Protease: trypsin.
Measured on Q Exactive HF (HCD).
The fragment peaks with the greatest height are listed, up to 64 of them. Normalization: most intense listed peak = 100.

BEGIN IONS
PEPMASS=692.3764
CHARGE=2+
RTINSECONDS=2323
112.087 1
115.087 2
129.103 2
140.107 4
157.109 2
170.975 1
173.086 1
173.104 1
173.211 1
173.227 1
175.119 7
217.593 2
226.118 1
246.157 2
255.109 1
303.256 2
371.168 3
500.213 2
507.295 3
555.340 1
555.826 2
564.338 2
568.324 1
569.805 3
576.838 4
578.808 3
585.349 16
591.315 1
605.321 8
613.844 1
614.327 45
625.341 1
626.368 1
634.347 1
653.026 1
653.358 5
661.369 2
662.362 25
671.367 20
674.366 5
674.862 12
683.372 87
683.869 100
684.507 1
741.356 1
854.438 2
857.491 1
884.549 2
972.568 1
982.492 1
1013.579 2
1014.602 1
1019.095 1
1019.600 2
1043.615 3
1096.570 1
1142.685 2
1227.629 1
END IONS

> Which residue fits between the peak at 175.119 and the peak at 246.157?
A residue mass of 71.037, that of alanine (A), matches the observed gap of 71.038.

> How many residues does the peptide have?
Its length is 11 residues.

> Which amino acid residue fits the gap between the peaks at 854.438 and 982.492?
Spacing 128.054 -> glutamine (Q), residue mass 128.059.

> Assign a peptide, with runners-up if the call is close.
(+42.01)-GDREQLLQRAR (0.99)

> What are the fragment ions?
m/z 112.087: imm(R-NH3)
m/z 157.109: y1-H2O
m/z 175.119: y1
m/z 246.157: y2
m/z 371.168: b3
m/z 500.213: b4
m/z 507.295: y8^2
m/z 569.805: b9^2
m/z 576.838: y9-NH3^2
m/z 585.349: y9^2
m/z 605.321: b10^2
m/z 626.368: y5-NH3
m/z 634.347: y10-NH3^2
m/z 683.372: prec-H2O^2
m/z 683.869: prec-NH3^2
m/z 741.356: b6
m/z 854.438: b7
m/z 884.549: y7
m/z 982.492: b8
m/z 1013.579: y8

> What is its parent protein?
14-3-3 protein eta (YWHAH, Q04917), residues 2 to 12.